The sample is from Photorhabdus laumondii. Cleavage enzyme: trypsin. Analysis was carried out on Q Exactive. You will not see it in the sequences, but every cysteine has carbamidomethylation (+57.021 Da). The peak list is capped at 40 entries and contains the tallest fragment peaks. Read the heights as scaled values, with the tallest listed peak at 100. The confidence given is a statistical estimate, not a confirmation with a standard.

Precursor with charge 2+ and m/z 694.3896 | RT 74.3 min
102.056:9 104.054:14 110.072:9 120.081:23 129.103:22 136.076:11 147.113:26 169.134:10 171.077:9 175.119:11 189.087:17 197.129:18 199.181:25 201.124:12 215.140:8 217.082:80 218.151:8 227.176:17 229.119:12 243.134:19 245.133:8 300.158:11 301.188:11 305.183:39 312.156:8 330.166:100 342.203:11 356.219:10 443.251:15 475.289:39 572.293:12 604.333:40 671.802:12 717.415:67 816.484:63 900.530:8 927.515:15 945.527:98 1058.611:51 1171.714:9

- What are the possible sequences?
  TDLLEVLEGISAK, very strong, 99%

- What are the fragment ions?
  102.06 (immonium E); 129.10 (y1-H2O); 147.11 (y1); 189.09 (a2); 199.18 (int LL-CO); 201.12 (y2-NH3); 215.14 (int LE-CO); 217.08 (b2); 218.15 (y2); 227.18 (int LL); 229.12 (int DL); 243.13 (int LE); 300.16 (int LEG); 305.18 (y3); 312.16 (b3-H2O); 330.17 (b3); 342.20 (int DLL); 356.22 (int LLE); 443.25 (b4); 475.29 (y5); 572.29 (b5); 604.33 (y6); 717.42 (y7); 816.48 (y8); 927.52 (y9-H2O); 945.53 (y9); 1058.61 (y10)